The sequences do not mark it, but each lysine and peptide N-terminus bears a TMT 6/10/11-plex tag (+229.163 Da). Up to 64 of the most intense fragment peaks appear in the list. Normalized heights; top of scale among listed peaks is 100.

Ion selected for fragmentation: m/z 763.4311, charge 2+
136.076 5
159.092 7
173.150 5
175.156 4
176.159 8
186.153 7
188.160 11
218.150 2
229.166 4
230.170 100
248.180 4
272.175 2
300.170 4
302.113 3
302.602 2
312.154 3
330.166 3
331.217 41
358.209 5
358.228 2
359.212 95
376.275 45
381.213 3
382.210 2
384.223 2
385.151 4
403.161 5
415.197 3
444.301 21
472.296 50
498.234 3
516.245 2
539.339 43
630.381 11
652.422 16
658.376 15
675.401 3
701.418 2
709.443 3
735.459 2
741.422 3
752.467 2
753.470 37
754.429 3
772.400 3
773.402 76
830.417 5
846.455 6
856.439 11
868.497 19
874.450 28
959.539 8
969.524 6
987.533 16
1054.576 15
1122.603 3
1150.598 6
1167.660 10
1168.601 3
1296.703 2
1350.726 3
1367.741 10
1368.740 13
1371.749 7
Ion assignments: 376.275 y1, 539.339 y2, 652.422 y3, 753.470 y4, 868.497 y5, 1054.576 y6, 1167.660 y7, 359.212 b1, 472.296 b2, 658.376 b3, 773.402 b4, 874.450 b5, 987.533 b6, 1150.598 b7, 735.459 y4-H2O, 856.439 b5-H2O, 969.524 b6-H2O, 331.217 a1, 444.301 a2, 630.381 a3, 846.455 a5, 959.539 a6, 1122.603 a7, 754.429 parent-H2O^2+, 272.175 LW-CO internal, 300.170 LW internal, 302.113 WD internal, 312.154 DTL-H2O internal, 330.166 DTL internal, 385.151 WDT-H2O internal, 403.161 WDT internal, 415.197 LWD internal, 516.245 LWDT internal, 136.076 Imm-Y, 159.092 Imm-W, 230.170 cleaved tag
Assignment: ELWDTLYK
Chance of being right: 99%
Mods: only the fixed ones
Formula: C67[13C]8H114N12[15N]2O19
Theoretical neutral mass: 1524.8594 Da
Share of listed intensity explained: 85%
Cleavages seen: 7 of 7

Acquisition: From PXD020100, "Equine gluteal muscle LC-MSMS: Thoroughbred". Organism of origin: Equus caballus. Conditions of this sample: strain: Thoroughbred; material: gluteus medius muscle; mixed groups: 5 RER-susceptible and 5 control horses in one TMT11 multiplex. Protease for the digest: trypsin. Acquisition instrument: Q Exactive HF.